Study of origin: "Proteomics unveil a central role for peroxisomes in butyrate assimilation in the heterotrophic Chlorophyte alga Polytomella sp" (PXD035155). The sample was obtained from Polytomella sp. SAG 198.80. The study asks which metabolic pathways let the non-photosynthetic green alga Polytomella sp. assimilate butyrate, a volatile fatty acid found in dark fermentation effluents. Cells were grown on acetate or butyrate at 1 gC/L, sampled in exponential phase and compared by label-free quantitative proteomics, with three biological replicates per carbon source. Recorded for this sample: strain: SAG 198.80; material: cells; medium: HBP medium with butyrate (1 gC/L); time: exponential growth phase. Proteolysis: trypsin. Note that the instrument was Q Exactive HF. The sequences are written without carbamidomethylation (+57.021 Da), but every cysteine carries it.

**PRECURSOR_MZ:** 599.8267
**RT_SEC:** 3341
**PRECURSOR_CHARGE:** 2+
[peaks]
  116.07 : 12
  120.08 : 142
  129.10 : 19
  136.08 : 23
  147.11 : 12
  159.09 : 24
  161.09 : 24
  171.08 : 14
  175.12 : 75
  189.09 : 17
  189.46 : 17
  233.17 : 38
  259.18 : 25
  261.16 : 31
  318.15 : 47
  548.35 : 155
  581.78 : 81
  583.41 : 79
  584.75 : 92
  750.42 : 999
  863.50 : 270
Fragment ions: 175.12 is y1 | 548.35 is y4 | 750.42 is y6 | 863.50 is y7 | 189.09 is b2 | 171.08 is b2-H2O | 318.15 is b3-H2O | 161.09 is a2 | 233.17 is int. FL-CO | 261.16 is int. FL | 120.08 is immonium F
Best hit: TSFLSDFLLR
Estimated confidence: secure
Modifications: none; Molecular formula: C56H87N13O16; Calculated mass: 1197.6394 Da; Precursor mass error: -0.4 ppm; Matched intensity: 82%; Bonds covered: 5 of 9; Residues the ladder does not order: T1-S2, S5-D6, F7-L9